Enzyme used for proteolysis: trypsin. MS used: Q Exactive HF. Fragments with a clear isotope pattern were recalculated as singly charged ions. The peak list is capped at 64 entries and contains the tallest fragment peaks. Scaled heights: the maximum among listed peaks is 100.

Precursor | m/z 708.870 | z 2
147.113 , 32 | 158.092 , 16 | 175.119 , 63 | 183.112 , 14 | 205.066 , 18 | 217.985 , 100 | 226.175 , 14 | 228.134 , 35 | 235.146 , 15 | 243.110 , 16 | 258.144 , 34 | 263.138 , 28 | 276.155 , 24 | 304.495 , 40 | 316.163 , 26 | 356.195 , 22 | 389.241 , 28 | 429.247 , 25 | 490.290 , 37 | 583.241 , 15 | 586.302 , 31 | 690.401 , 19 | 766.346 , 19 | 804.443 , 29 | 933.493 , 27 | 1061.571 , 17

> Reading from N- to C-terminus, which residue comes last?
K, lysine.

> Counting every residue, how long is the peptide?
Its length is 12 residues.

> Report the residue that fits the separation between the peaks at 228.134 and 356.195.
Spacing 128.061 -> glutamine (Q), residue mass 128.059.

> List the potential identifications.
INQQENSLTLEK
Match probability: 0.99

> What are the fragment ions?
ion	m/z
y1	147.113
y2	276.155
y3	389.241
y4	490.290
y6	690.401
y7	804.443
y8	933.493
b2	228.134
b3	356.195
y2-H2O	258.144
y10-H2O 2+	586.302
internal-NQ	243.110

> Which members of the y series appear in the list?
y1, y2, y3, y4, y6, y7 and y8.

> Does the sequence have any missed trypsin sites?
No missed sites.